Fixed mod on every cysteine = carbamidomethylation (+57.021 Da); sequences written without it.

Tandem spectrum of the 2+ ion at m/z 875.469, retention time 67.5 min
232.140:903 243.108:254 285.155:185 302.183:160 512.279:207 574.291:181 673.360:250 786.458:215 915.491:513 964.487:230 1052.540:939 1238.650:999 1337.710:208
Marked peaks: y2 +GR 232.140, y6 574.291, y7 +V 673.360, y8 +I 786.458, y9 +E 915.491, y10 +H 1052.540, y12 +SV 1238.650, y13 +V 1337.710, b3 +VAN 285.155, b5 +QV 512.279, b9 964.487, int NQ 243.108
Likeliest peptide: VANQVSVHEIVGAVDGR 99%
Modifications: none
Calculated monoisotopic mass: 1748.9169 Da
Intensity explained: 97%
Bonds covered: 9 of 16
From protein: Ribose-phosphate diphosphokinase (NMQ05_06000, A0ACD4B9B2)
Protein positions: 226-242
Residues whose order the peaks leave open: V1-N3, S6-V7, G12-D15, G16-R17

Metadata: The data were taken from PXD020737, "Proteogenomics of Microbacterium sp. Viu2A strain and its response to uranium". Sample: Microbacterium sp. Experimental condition: strain: Viu2A. Proteins were subjected to digestion with trypsin. Acquisition instrument: Q Exactive HF.